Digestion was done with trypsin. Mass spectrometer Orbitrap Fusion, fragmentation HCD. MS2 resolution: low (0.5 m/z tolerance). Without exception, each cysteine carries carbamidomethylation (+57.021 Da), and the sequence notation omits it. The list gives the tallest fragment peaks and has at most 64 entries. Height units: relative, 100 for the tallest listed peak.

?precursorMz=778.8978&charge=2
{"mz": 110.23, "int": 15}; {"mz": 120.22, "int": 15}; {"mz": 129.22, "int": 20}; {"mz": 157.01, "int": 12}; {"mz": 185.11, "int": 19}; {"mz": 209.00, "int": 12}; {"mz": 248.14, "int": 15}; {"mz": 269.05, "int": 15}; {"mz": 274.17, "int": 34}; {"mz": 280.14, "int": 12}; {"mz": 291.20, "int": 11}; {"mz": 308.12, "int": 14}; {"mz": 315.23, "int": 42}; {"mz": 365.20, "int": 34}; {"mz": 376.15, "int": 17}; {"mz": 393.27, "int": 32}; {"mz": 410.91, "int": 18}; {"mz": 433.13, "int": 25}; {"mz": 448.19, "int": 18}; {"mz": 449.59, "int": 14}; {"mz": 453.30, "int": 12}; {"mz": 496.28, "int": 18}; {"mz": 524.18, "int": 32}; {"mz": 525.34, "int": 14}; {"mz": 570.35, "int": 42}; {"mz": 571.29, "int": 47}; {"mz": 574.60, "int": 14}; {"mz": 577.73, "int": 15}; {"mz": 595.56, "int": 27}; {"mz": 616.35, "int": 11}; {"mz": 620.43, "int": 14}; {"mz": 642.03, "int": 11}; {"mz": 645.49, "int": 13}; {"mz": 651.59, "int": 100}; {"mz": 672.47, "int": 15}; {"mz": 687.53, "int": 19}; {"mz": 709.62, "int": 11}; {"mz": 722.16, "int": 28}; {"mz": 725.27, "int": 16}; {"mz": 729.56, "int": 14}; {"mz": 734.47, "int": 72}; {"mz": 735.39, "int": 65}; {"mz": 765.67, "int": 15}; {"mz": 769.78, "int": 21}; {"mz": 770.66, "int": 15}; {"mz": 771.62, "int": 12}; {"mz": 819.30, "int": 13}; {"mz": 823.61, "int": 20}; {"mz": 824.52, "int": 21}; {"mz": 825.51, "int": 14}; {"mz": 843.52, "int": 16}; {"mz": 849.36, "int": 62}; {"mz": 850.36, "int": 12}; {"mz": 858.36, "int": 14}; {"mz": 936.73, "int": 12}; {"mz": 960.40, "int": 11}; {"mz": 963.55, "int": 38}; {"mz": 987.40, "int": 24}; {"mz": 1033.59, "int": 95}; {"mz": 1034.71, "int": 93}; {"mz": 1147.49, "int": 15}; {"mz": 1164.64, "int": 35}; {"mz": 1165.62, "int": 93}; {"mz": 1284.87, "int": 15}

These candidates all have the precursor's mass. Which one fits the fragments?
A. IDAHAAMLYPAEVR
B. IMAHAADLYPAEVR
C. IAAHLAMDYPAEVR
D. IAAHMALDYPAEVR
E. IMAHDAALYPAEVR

IAAHMALDYPAEVR, labeled D. Tally of matched b and y ions: 8 for A, 11 for B, 12 for C, 15 for D and 8 for E.

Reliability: almost certain
Assignments:
110.23: imm. H
157.01: a2 or y1-H2O
185.11: b2
274.17: y2
365.20: a4
393.27: b4
496.28: a5
524.18: b5
525.34: b5 M+1
571.29: y5
595.56: b6
651.59: y11++
734.47: y6
769.78: prec-H2O++
823.61: b8
849.36: y7
850.36: y7 M+1
1033.59: y9
1147.49: y10-NH3
1164.64: y10